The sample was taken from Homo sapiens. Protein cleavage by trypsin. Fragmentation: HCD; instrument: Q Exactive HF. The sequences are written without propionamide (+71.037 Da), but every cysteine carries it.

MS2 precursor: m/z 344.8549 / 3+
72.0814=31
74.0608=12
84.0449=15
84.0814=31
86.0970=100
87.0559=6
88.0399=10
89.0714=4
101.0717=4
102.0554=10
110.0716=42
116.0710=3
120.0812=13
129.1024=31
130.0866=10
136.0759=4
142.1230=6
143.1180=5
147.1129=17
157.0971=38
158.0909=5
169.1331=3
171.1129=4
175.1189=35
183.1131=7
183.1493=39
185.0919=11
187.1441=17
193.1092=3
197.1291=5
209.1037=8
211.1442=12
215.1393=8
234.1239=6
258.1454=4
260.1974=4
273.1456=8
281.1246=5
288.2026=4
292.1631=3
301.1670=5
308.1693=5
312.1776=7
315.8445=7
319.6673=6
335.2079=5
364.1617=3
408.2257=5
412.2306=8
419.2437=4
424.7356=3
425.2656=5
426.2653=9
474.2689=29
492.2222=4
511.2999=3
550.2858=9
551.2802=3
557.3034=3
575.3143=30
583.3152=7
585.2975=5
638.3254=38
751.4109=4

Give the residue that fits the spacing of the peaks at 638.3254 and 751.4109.
Observed 113.0855, residue mass 113.0841, matched to leucine or isoleucine (L/I).

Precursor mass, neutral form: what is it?
With 1.00728 as the proton mass, (m/z − 1.00728) × 3 = 1031.543 Da.

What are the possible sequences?
SPPLPEHQK [very strong]

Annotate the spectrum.
m/z 147.1129: y1+
m/z 74.0608: y1++
m/z 412.2306: y3+
m/z 638.3254: y5+
m/z 319.6673: y5++
m/z 751.4109: y6+
m/z 424.7356: y7++
m/z 315.8445: y8+++
m/z 185.0919: b2+
m/z 129.1024: y1-H2O+
m/z 130.0866: y1-NH3+
m/z 258.1454: y2-NH3+
m/z 474.2689: b5-H2O+
m/z 157.0971: a2+
m/z 183.1493: internal PL-CO
m/z 211.1442: internal PL
m/z 364.1617: internal PEH
m/z 492.2222: internal PEHQ
m/z 84.0449: immonium E-H2O
m/z 84.0814: immonium K-NH3
m/z 86.0970: immonium L/I
m/z 101.0717: immonium Q
m/z 102.0554: immonium E
m/z 110.0716: immonium H